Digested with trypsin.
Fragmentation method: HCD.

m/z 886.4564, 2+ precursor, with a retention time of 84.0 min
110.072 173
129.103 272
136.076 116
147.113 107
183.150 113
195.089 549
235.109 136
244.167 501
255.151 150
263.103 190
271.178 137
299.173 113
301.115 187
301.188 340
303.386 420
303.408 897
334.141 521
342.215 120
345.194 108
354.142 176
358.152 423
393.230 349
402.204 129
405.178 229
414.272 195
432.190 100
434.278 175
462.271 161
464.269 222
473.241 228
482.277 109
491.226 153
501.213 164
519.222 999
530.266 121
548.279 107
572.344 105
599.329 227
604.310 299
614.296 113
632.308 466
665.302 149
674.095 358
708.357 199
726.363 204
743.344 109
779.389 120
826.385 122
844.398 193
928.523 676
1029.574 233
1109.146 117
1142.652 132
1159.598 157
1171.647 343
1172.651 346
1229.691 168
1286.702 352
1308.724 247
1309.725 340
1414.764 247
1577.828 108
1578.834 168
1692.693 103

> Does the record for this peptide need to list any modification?
None to report.

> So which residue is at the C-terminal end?
It is arginine (R).

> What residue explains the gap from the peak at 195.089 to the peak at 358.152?
The gap is 163.063, which matches tyrosine (Y), residue mass 163.063.

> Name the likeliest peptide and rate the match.
GHYQGSLTPGLISASQR - 90%

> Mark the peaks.
110.072 (imm H), 136.076 (imm Y), 195.089 (b2), 358.152 (b3), 491.226 (b10-NH3++), 530.266 (y5-H2O), 548.279 (y5), 604.310 (b12-NH3++), 726.363 (b15-H2O++), 743.344 (b7), 826.385 (b8-H2O), 844.398 (b8), 928.523 (y9), 1029.574 (y10), 1142.652 (y11), 1229.691 (y12), 1286.702 (y13), 1414.764 (y14), 1577.828 (y15), 1578.834 (y15 isotope)

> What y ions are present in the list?
y5, y9, y10, y11, y12, y13, y14 and y15.

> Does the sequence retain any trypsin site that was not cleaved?
No site was missed.